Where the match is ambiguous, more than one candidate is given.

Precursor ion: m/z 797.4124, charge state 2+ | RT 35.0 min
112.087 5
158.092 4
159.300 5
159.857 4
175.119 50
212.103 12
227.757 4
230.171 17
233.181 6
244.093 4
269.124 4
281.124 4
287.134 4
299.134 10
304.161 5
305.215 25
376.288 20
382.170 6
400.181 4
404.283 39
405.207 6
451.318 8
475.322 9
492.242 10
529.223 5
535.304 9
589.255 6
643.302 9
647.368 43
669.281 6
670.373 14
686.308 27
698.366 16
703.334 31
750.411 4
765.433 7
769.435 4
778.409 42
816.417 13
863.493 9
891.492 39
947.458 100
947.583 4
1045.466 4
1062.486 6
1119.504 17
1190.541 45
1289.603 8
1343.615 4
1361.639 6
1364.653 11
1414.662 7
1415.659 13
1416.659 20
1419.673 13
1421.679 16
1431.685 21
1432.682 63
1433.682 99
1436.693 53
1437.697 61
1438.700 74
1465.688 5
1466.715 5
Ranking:
  [TMTpro]-VAGDMLPNSTER: 99%
Chemical formula: C60[13C]7H113N17[15N]2O23S | Monoisotopic mass: 1592.8153 Da | Precursor mass error: -3.2 ppm | Share of listed intensity explained: 50% | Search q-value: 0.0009
Fragment ions: Imm-R-NH3 112.087 | y1-NH3 158.092 | y1 175.119 | internal-PN 212.103 | internal-AGD 244.093 | internal-PNS-H2O 281.124 | y2-NH3 287.134 | internal-PNS 299.134 | y2 304.161 | whole tag 305.215 | a1 376.288 | internal-PNST 400.181 | b1 404.283 | y3 405.207 | b2 475.322 | y4 492.242 | internal-PNSTE 529.223 | y5-NH3 589.255 | b4 647.368 | y6-NH3 686.308 | y6 703.334 | a5 750.411 | b5 778.409 | y7 816.417 | a6 863.493 | b6 891.492 | y8 947.458 | y9-NH3 1045.466 | y9 1062.486 | y10 1119.504 | y11 1190.541

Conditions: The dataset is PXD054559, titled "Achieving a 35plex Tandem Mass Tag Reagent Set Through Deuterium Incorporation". The biological source of the sample is Homo sapiens. Sample conditions: material: cells. enzyme=trypsin. The experiment used HCD for fragmentation.